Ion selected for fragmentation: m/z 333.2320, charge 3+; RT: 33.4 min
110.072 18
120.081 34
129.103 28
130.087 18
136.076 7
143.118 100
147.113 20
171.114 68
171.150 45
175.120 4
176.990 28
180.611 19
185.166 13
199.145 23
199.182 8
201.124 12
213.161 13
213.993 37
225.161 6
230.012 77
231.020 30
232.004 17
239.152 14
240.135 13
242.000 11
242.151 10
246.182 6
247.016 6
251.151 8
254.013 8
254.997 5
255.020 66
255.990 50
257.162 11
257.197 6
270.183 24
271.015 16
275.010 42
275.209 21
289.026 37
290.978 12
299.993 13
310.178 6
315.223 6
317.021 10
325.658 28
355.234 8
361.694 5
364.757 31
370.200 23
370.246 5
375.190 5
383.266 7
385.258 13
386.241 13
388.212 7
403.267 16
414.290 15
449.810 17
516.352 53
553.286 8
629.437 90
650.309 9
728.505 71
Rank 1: VAVVLIQKK
Confidence: high, 99%
Molecular formula: C47H88N12O11
Monoisotopic mass: 996.6696 Da
Explained intensity: 43%
Backbone bonds with an ion: 8 of 8
From protein: Trafficking protein particle complex subunit 11 (TRAPPC11, Q7Z392)
Protein positions: 135-143
Taxon: Homo sapiens
Order taken from the database: none
Fragment ions: y(1)+ = 147.113, y(2)+ = 275.209, y(3)+ = 403.267, y(4)+ = 516.352, y(5)+ = 629.437, y(5)++ = 315.223, y(6)+ = 728.505, y(6)++ = 364.757, y(7)++ = 414.290, y(8)++ = 449.810, b(2)+ = 171.114, b(3)+ = 270.183, y(1)-H2O+ = 129.103, y(1)-NH3+ = 130.087, y(2)-H2O+ = 257.197, y(3)-H2O+ = 385.258, y(3)-NH3+ = 386.241, a(2)+ = 143.118, internal-LIQ = 355.234, internal-IQK = 370.246, internal-AVVL = 383.266

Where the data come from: The sample was sourced from Homo sapiens. Enzymatic digestion was performed using trypsin. Ions fragmented via HCD.